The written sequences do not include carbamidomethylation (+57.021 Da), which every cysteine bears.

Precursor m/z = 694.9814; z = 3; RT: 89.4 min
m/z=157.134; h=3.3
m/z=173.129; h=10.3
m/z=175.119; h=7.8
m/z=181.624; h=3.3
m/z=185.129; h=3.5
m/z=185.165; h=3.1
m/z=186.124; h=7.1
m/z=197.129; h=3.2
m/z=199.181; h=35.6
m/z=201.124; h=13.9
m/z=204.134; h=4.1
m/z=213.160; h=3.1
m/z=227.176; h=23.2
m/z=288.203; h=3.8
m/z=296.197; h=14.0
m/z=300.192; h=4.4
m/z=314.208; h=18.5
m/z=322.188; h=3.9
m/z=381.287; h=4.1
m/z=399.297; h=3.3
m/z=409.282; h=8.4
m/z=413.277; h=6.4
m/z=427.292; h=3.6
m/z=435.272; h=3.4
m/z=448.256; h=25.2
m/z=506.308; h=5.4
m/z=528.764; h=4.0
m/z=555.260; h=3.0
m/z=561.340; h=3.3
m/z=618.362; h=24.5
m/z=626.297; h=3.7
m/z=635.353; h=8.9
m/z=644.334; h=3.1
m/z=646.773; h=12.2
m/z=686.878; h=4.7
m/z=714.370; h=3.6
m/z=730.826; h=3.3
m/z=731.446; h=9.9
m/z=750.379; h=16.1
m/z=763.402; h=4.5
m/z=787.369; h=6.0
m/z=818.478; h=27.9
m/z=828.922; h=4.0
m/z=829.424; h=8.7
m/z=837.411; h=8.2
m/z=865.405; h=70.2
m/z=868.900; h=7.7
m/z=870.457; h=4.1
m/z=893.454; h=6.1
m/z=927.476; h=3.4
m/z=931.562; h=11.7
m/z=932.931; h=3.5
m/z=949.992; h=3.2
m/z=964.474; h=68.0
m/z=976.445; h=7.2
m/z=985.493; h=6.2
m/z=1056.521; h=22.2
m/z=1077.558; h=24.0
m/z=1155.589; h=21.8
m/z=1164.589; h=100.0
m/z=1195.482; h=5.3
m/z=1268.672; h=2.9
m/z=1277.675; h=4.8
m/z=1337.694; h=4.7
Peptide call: MSQYLENMNIGDTIEFR with a sodium ion in place of a proton (+21.982 Da) (unlocalised), toss-up, 40%
Observed mass: 2081.922 Da
What each peak is:
y1 +R	175.119
y2 +F	322.188
y7	837.411
y12 2+	730.826
y13 2+ +L	787.369
y14 2+ +Y	868.900
y15 2+ +Q	932.931
y16 2+ +S	976.445

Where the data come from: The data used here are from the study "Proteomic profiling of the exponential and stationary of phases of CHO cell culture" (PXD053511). Source species: Cricetulus griseus. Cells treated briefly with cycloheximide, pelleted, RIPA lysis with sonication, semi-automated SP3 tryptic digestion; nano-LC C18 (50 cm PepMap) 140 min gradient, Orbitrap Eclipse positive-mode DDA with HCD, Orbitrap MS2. Recorded for this sample: strain: CHO-K1GS (non-antibody producing); material: cell pellet; medium: CD FortiCHO with 4 mM L-glutamine; treatment: cycloheximide before harvest; dose: 100 µg/ml for 5 min; time: 96 h (exponential phase). enzyme=trypsin. Instrument used: Orbitrap Eclipse. Fragmentation used: HCD.